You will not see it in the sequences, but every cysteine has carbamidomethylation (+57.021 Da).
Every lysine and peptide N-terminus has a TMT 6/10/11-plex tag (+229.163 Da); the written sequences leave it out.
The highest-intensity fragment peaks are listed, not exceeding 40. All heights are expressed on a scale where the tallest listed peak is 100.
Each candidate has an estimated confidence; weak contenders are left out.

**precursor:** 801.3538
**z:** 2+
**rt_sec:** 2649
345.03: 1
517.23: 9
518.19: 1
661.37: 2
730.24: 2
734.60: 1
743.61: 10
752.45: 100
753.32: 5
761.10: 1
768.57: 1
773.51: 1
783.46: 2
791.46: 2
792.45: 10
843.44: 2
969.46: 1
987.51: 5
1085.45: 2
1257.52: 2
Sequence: DGDSGSLGS[Phospho]PSASR 30%; else DGDSGS[Phospho]LGSPSASR 20%; else DGDS[Phospho]GSLGSPSASR 20%; else DGDSGSLGSPSAS[Phospho]R 10%
Neutral mass: 1600.693 Da
What each peak is for the first candidate: 752.45 -> parent-H3PO4²⁺, 792.45 -> parent-H2O²⁺, 517.23 -> y5 or b3, 1257.52 -> y13

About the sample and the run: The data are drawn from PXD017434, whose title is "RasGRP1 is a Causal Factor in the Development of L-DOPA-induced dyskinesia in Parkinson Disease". Sampled organism(s): Mus musculus. Sample details: material: striatum; treatment: L-DOPA; extract: phosphopeptide enrichment (Fe-NTA). Proteins were cut into peptides with trypsin. Instrument: Orbitrap Fusion, CID. Expect fragment mass errors of up to 0.5 m/z.